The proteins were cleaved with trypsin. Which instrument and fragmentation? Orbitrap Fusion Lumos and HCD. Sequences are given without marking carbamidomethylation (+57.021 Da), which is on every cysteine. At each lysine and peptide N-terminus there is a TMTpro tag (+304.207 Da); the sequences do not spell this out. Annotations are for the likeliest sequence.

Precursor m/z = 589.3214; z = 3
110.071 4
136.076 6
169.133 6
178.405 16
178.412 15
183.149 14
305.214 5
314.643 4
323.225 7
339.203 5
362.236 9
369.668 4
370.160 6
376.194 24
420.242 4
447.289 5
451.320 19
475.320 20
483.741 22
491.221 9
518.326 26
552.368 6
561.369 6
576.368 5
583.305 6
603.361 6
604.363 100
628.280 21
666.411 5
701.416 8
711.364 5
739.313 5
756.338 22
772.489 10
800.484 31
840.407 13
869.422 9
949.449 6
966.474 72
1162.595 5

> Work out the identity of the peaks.
ion	m/z
imm(H)	110.07
intact tag	305.21
y6++	314.64
int(PIQ)	339.20
b1+	362.24
y7-H2O++	369.67
y7-NH3++	370.16
y4+	376.19
b2+	475.32
y9++	483.74
y5+	491.22
a3+	576.37
b3+	604.36
y6+	628.28
b4+	701.42
y7-NH3+	739.31
y7+	756.34
a5+	772.49
b5+	800.48
y8+	869.42
y9-NH3+	949.45
y9+	966.47
y11+	1162.60

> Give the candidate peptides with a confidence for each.
* GLEPVPIQHN[+0.9840]GGSR | 99%

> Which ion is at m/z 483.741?
The signal at m/z 483.741 corresponds to y9++, namely the last 9 residues (PIQHNGGSR), charge 2+.

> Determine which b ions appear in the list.
b1, b2, b3, b4 and b5.